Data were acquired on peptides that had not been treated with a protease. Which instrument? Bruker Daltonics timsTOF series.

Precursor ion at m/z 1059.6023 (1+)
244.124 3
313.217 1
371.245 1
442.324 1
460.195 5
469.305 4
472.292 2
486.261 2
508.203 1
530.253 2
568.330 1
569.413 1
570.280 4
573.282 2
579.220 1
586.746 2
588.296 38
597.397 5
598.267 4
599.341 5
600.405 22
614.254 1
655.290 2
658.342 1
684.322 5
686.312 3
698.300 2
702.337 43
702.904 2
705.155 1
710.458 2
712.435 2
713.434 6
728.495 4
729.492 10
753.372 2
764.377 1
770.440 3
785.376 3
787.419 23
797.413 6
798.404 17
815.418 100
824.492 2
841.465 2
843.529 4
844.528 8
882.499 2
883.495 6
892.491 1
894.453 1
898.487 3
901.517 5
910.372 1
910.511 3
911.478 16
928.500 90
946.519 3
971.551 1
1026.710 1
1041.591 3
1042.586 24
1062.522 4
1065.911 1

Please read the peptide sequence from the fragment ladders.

With m/z 1059.6023 and charge 1+, the precursor has a neutral mass of 1058.595 Da.

Beginning at water plus a proton (19.018), read the y ions from the C-terminus:
y? 600.405: +581.387 = an unresolved gap
y? 728.495: +128.090 = K
y? 843.529: +115.034 = D
Gap from the last y ion to MH+: 216.07 = a gap (could be C + L/I, or D + T, or E + S, in either order)

Series: b; read from: N-terminus; start: a proton (1.007):
b? 460.195: +459.188 = an unresolved gap
b? 588.296: +128.101 = K
b? 702.337: +114.041 = N
b? 815.418: +113.081 = L/I
b? 928.500: +113.082 = L/I
Remainder from the last b ion to MH+ minus water: 113.09 = L/I

Partial sequence: {216.07}DKKNLLL. Mass does not tell L from I, so L stands for either.

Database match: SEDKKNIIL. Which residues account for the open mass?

The gap of 216.07 is SE, calculated 216.075.
Calculated mass 1058.597 Da; observed 1058.595 Da.

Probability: 99%
Explained peaks:
int. DK 244.124
b4 460.195
int. KNII 469.305
int. DKKN 486.261
b5-H2O 570.280
b5 588.296
y5 600.405
b6-H2O 684.322
b6 702.337
y6 728.495
a7 787.419
b7-H2O 797.413
b7-NH3 798.404
b7 815.418
y7 843.529
b8-NH3 911.478
b8 928.500
precursor-H2O 1041.591
precursor-NH3 1042.586